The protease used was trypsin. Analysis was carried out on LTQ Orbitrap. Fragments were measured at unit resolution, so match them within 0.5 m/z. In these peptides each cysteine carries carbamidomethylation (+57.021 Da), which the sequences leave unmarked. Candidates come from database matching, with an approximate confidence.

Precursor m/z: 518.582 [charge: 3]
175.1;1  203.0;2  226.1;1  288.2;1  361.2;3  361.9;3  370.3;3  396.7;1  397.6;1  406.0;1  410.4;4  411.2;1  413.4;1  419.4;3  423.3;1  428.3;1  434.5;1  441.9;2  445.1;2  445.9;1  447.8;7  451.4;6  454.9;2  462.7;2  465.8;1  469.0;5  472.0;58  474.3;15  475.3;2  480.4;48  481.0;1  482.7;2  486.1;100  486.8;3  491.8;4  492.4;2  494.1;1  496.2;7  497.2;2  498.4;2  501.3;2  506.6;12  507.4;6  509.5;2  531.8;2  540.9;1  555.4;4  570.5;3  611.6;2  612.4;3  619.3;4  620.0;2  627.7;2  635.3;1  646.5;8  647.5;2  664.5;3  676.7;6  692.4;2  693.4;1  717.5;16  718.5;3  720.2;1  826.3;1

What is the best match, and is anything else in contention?
* DSNKS(ph)PKAGDSVLR (firm)

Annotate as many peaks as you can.
- precursor-H3PO4+++, 486.1
- y9++, 472.0
- y13+++, 480.4
- y7+, 717.5
- y4+, 474.3
- y10-H3PO4++, 506.6
- y6+, 646.5
- y12++, 676.7
- y10++, 555.4
- b10-H3PO4++, 491.8
- y11++, 619.3
- y7+ isotope, 718.5
- b7++, 419.4
- b5+, 612.4
- y11-H3PO4++, 570.5
- y4+ isotope, 475.3
- y6+ isotope, 647.5

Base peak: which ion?
The m/z 486.1 peak is precursor-H3PO4+++, meaning the whole peptide after loss of phosphoric acid.